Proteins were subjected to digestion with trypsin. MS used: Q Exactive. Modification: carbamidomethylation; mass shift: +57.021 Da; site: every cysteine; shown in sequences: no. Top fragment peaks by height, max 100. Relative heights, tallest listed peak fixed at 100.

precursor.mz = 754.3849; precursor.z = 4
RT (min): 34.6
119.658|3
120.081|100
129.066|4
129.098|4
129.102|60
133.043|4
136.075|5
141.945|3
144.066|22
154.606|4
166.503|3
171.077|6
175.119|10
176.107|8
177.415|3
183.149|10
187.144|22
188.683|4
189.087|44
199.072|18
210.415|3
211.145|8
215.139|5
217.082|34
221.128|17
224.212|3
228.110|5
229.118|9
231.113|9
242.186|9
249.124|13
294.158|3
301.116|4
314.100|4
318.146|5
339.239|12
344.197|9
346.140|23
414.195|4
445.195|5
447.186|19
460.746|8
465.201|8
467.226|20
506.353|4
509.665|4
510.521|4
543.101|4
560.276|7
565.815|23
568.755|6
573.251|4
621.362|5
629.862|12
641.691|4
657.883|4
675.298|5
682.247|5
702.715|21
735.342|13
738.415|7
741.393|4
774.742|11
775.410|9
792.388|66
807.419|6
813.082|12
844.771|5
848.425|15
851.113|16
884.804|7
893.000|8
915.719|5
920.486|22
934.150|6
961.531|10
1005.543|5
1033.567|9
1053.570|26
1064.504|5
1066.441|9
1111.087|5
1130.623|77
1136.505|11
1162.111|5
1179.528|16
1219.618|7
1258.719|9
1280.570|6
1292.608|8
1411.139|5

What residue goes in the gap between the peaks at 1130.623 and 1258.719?
The separation is 128.096, consistent with lysine (K) at residue mass 128.095.

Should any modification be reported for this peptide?
Negative.

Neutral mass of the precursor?
(m/z − 1.00728) × 4 = 3013.510 Da.

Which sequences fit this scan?
DTFTIDTDPSHNEGIIKPIKPLDYER 99%

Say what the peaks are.
F immonium (120.081), y_9 (1130.623), y_6 (792.388), a_2 (189.087), b_2 (217.082), y_18^2+ (1053.570), b_3-H2O (346.140), y_9^2+ (565.815), internal-TI-CO (187.144), y_7 (920.486), y_18^3+ (702.715), y_3 (467.226), b_4-H2O (447.186), b_2-H2O (199.072), internal-TF-CO (221.128), internal-TF (249.124), y_21^3+ (813.082), internal-IKP (339.239), y_10^2+ (629.862), y_20^3+ (774.742), y_1 (175.119), internal-PI-CO (183.149), y_16^2+ (961.531), internal-TF-H2O (231.113), internal-IK (242.186), y_8 (1033.567), internal-ID (229.118), y_10 (1258.719), y_15^2+ (893.000), y_7^2+ (460.746), internal-PI (211.145), b_4 (465.201), b_5-H2O (560.276), internal-TI (215.139), y_19^2+ (1111.087), internal-IDTD (445.195), Y immonium (136.075), b_6-H2O (675.298), internal-NEG (301.116)

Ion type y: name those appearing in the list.
y1, y3, y6, y7, y8, y9, y10, y15, y16, y18, y19, y20 and y21.